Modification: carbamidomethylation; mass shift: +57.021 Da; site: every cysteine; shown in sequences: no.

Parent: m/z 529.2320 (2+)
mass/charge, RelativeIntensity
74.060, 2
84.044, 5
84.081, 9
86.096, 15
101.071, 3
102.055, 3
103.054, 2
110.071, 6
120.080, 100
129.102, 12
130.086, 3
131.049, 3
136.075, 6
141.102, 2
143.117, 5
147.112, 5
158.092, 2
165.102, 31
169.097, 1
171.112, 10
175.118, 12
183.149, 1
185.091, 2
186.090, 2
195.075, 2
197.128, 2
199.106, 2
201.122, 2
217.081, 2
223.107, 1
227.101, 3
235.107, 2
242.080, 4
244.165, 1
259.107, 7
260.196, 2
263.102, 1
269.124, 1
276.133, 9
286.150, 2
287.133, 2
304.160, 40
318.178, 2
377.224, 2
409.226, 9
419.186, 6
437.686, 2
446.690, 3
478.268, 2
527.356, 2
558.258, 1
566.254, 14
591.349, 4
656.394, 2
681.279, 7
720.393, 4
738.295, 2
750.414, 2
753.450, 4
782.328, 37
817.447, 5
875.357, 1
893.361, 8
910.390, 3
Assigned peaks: imm. T 74.060 | imm. E-H2O 84.044 | imm. Q 101.071 | imm. E 102.055 | imm. F 120.080 | y1-NH3 158.092 | y1 175.118 | int(TD) 217.081 | int(DF-CO) 235.107 | b2-NH3 259.107 | int(DF) 263.102 | b2 276.133 | y2-H2O 286.150 | y2-NH3 287.133 | y2 304.160 | y3 419.186 | y7-H2O++ 446.690 | y4 566.254 | y5 681.279 | y6 782.328 | y7-NH3 893.361 | y7 910.390
Candidate: FQTDFDER (confident)
Modified residues: none
Molecular formula: C46H64N12O17
Calculated mass: 1056.4512 Da
Mass error: -1.7 ppm
Share of listed intensity explained: 60%
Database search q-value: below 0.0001
Protein: SCRIB (MEDL_5101, A0A8S3Q6B9)
Observed mass: 1056.449 Da
Stretches of unproven order: none

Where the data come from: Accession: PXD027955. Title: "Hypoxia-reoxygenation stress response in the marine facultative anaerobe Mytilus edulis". Material from Mytilus edulis was analysed. Conditions of this sample: material: digestive gland mitochondria; extract: phosphoprotein enrichment; treatment: normoxic control. The peptides result from digestion with trypsin. The spectra were recorded on Q Exactive.